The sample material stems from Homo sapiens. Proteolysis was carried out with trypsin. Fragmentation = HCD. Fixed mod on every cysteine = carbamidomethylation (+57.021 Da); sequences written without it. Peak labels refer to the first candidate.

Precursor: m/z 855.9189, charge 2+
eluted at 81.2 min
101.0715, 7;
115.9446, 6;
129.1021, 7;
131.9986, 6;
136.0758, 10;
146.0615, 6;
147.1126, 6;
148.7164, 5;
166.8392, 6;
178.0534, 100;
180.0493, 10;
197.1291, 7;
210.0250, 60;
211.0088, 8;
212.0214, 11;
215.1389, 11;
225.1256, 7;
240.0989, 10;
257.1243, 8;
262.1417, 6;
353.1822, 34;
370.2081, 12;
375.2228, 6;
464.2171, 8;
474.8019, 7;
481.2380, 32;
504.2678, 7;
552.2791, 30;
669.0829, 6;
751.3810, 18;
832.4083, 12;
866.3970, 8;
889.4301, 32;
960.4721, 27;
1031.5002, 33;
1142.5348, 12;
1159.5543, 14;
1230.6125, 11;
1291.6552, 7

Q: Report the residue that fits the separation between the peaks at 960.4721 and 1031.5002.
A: gap=71.0281; residue=alanine (A); residue mass=71.0371

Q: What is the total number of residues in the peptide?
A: 16 residues in total.

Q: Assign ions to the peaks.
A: {"147.1126": "y(1)", "375.2228": "y(3)", "504.2678": "y(4)", "832.4083": "y(7)", "889.4301": "y(8)", "960.4721": "y(9)", "1031.5002": "y(10)", "1159.5543": "y(11)", "1230.6125": "y(12)", "225.1256": "b(2)", "353.1822": "b(3)", "481.2380": "b(4)", "552.2791": "b(5)", "751.3810": "b(7)", "129.1021": "y(1)-H2O", "1142.5348": "y(11)-NH3", "464.2171": "b(4)-NH3", "197.1291": "a(2)", "257.1243": "int. QQ", "370.2081": "int. LQQ", "101.0715": "imm. Q"}

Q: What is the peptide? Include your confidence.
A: (-17.03)-QLQQAQAAGAEQEVEK
Confidence: firm
Alternative assignments: none found

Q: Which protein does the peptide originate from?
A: Flap endonuclease 1 (FEN1, P39748), residues 110 to 125.